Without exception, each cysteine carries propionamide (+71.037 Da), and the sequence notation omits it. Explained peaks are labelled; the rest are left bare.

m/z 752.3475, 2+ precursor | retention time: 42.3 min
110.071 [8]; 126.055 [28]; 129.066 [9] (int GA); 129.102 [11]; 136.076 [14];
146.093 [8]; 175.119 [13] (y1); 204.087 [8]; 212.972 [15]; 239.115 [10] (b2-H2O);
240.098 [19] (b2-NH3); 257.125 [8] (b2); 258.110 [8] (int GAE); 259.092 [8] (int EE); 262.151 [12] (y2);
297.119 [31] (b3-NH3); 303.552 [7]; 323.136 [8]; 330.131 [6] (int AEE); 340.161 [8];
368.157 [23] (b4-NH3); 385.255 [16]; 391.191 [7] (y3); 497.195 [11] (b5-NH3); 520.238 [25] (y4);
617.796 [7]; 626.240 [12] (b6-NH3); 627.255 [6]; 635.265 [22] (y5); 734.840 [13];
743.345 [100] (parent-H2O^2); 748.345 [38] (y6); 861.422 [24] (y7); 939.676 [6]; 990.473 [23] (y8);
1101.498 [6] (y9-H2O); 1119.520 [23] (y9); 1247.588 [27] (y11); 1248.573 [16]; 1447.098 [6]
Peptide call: QQGAEELLDEESR
Posterior probability: 0.99
Alternatives: none
Modifications: none | Formula: C60H98N18O27 | Mass error: -2.9 ppm | Explained intensity: 72% | Bond coverage: 10 of 12 | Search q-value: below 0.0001

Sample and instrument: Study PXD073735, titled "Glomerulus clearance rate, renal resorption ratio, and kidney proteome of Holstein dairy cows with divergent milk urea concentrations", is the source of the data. The specimen is from Bos taurus. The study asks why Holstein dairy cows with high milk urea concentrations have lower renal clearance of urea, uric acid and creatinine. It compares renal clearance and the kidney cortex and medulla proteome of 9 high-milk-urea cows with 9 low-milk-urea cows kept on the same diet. The sample: strain: German Holstein; material: kidney cortex and medulla; medium: total mixed ration, 15% crude protein. The digestion used trypsin. Mass spectrometer used: Q Exactive HF.